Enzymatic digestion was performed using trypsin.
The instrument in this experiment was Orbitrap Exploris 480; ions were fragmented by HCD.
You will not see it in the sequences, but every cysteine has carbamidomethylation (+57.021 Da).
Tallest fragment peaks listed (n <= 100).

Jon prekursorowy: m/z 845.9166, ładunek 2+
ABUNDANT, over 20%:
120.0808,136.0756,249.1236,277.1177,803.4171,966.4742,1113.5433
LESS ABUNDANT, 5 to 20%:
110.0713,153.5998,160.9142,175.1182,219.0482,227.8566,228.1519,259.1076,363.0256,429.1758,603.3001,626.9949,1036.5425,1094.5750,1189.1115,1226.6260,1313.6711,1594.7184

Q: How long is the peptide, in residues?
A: Length: 13 residues.

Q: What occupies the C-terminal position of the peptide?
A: R (arginine).

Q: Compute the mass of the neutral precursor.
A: First m/z − 1.00728, then × 2: 1689.819 Da.

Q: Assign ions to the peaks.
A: {"120.08": "F immonium", "136.08": "Y immonium", "175.12": "y1", "249.12": "a2", "259.11": "b2-H2O", "277.12": "b2", "603.30": "y4", "803.42": "y6", "966.47": "y7", "1113.54": "y8", "1226.63": "y9", "1313.67": "y10"}

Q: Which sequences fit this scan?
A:
1) EFTSLFYSLQNWR: 99%